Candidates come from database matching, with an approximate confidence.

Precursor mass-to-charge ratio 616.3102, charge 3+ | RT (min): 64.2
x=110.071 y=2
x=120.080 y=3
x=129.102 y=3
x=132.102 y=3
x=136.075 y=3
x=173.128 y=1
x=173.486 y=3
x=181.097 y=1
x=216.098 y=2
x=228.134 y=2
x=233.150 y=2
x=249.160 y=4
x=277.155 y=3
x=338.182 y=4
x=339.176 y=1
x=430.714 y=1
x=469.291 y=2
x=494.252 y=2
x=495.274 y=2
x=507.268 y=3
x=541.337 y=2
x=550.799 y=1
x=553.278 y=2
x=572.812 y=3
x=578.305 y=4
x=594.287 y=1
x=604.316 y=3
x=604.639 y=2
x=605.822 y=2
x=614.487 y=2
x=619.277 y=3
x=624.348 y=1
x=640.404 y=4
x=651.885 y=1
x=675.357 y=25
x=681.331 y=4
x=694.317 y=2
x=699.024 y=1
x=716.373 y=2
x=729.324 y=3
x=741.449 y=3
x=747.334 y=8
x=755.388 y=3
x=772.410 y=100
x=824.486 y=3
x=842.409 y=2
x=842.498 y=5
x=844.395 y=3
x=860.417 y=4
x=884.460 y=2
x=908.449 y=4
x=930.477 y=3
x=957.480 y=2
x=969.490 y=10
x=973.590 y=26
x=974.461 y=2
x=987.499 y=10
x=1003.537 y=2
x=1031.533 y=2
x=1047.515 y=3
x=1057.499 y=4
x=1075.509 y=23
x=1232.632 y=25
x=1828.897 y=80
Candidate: ATM(+15.99)EGIGAIGGTPPAFNRA (0.99)
PTMs: oxidation on M3
Formula: C79H127N23O26S
Mass error: +2.4 ppm
Source protein: Non-POU domain-containing octamer-binding protein (NONO, Q15233)
Taxon: Homo sapiens
Measured neutral mass: 1845.909 Da
Order not fixed by the main ion series: A1-I6, G7-A8, F16-A19
Peak assignments:
x=110.071 y=2 (none)
x=120.080 y=3 (imm. F)
x=129.102 y=3 (none)
x=132.102 y=3 (none)
x=136.075 y=3 (none)
x=173.128 y=1 (none)
x=173.486 y=3 (none)
x=181.097 y=1 (none)
x=216.098 y=2 (internal GGT)
x=228.134 y=2 (internal GIG)
x=233.150 y=2 (none)
x=249.160 y=4 (none)
x=277.155 y=3 (none)
x=338.182 y=4 (y6^2+)
x=339.176 y=1 (none)
x=430.714 y=1 (none)
x=469.291 y=2 (none)
x=494.252 y=2 (y10^2+)
x=495.274 y=2 (none)
x=507.268 y=3 (y4)
x=541.337 y=2 (none)
x=550.799 y=1 (y11^2+)
x=553.278 y=2 (none)
x=572.812 y=3 (none)
x=578.305 y=4 (y5)
x=594.287 y=1 (none)
x=604.316 y=3 (none)
x=604.639 y=2 (none)
x=605.822 y=2 (y13-H2O^2+)
x=614.487 y=2 (none)
x=619.277 y=3 (b6)
x=624.348 y=1 (none)
x=640.404 y=4 (none)
x=651.885 y=1 (none)
x=675.357 y=25 (y6)
x=681.331 y=4 (none)
x=694.317 y=2 (none)
x=699.024 y=1 (none)
x=716.373 y=2 (none)
x=729.324 y=3 (b8-H2O)
x=741.449 y=3 (none)
x=747.334 y=8 (b8)
x=755.388 y=3 (y7-NH3)
x=772.410 y=100 (y7)
x=824.486 y=3 (none)
x=842.409 y=2 (b9-H2O)
x=842.498 y=5 (none)
x=844.395 y=3 (none)
x=860.417 y=4 (b9)
x=884.460 y=2 (none)
x=908.449 y=4 (none)
x=930.477 y=3 (y9)
x=957.480 y=2 (none)
x=969.490 y=10 (y10-H2O)
x=973.590 y=26 (none)
x=974.461 y=2 (b11)
x=987.499 y=10 (y10)
x=1003.537 y=2 (none)
x=1031.533 y=2 (none)
x=1047.515 y=3 (a12)
x=1057.499 y=4 (b12-H2O)
x=1075.509 y=23 (b12)
x=1232.632 y=25 (none)
x=1828.897 y=80 (none)

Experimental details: The sample was prepared from Homo sapiens. Experimental condition: run type: fraction series; strain: SK-N-MC expressing HLA-A*02:01; material: cells; health: Ewing sarcoma; treatment: untreated; extract: HLA class I peptides (bb7.2 immunoprecipitation); fraction: 2. Protease digestion: not performed. Tandem mass spectra were obtained on Orbitrap Fusion.